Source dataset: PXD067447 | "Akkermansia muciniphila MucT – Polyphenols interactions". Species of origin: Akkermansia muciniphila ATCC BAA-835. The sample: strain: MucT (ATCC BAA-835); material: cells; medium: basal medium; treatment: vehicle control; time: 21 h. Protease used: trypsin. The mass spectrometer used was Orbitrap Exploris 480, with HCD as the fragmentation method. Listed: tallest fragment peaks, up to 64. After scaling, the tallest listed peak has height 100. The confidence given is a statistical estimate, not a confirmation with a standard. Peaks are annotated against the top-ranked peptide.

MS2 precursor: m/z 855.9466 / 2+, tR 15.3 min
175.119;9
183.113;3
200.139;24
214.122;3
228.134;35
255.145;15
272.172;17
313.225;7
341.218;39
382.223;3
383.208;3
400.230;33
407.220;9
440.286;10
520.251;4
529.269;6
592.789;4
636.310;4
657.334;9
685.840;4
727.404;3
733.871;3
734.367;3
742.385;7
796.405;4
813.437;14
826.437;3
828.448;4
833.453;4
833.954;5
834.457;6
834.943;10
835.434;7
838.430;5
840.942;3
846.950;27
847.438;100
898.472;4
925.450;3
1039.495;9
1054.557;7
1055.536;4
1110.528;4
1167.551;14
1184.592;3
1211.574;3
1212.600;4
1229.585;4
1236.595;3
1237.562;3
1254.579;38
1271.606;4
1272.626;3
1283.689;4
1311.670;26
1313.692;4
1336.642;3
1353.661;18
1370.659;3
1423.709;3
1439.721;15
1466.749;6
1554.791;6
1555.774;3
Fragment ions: {"y1": 175.12, "y2": 272.17, "y3": 400.23, "y4": 529.27, "y5": 657.33, "y6": 813.44, "y10": 1184.59, "y10++": 592.79, "y11": 1271.61, "y11++": 636.31, "y12": 1370.66, "y12++": 685.84, "y13++": 742.39, "b2": 228.13, "b3": 341.22, "b4": 440.29, "b9": 898.47, "b10": 1054.56, "b12": 1311.67, "b13": 1439.72, "y2-NH3": 255.15, "y3-NH3": 383.21, "y6-NH3": 796.41, "y7-NH3": 925.45, "y8-NH3": 1039.50, "y8-NH3++": 520.25, "y9-NH3": 1110.53, "y10-NH3": 1167.55, "y11-NH3": 1254.58, "y12-NH3": 1353.66, "y13-NH3": 1466.75, "y13-NH3++": 733.87, "a2": 200.14, "a3": 313.23, "parent-H2O++": 846.95, "parent-NH3++": 847.44, "y13-NH3++ isotope": 734.37}
Sequences that fit:
  NLLVSGANERQEQPR	very high
Chemical formula: C70H119N25O25; Calculated mass: 1709.8809 Da; Mass error: -1.3 ppm; Backbone bonds with an ion: 10 of 14; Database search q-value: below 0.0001; From protein: RNP-1 like RNA-binding protein (Amuc_0967, B2UQR4); Residues: 169-183; Neutral mass: 1709.879 Da; Residues whose order the peaks leave open: N1-L2, G6-E9